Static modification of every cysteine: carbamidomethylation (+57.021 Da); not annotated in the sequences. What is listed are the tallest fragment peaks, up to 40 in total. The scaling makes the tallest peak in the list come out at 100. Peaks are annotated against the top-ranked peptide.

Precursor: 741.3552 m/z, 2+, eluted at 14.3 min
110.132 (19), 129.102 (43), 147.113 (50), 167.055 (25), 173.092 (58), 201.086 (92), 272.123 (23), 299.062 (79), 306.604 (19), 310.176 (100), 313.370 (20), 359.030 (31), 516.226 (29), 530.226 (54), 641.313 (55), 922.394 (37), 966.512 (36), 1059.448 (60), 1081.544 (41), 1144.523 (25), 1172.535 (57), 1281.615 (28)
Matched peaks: 147.113 -> y1 +K | 310.176 -> y2 +Y | 966.512 -> y7 | 1081.544 -> y8 +D | 1281.615 -> y10 +AE | 641.313 -> y10^2+ | 201.086 -> b2 +AE | 272.123 -> b3 +A | 922.394 -> b8 | 1059.448 -> b9 +H | 530.226 -> b9^2+ | 1172.535 -> b10 +I | 129.102 -> y1-H2O | 173.092 -> a2
Sequence: AEAEDSYRHIYK, 95%
Modified residues: none; Elemental formula: C65H96N18O22; Error: +0.8 ppm

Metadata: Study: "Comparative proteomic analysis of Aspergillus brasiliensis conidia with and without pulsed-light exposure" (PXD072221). Sample from Aspergillus brasiliensis CBS 101740. Recorded for this sample: strain: CBS 101740; material: conidia; treatment: pulsed light; dose: 1.24 J/cm2. Enzymatic digestion was performed using trypsin. Measurements were performed with Q Exactive HF as the instrument.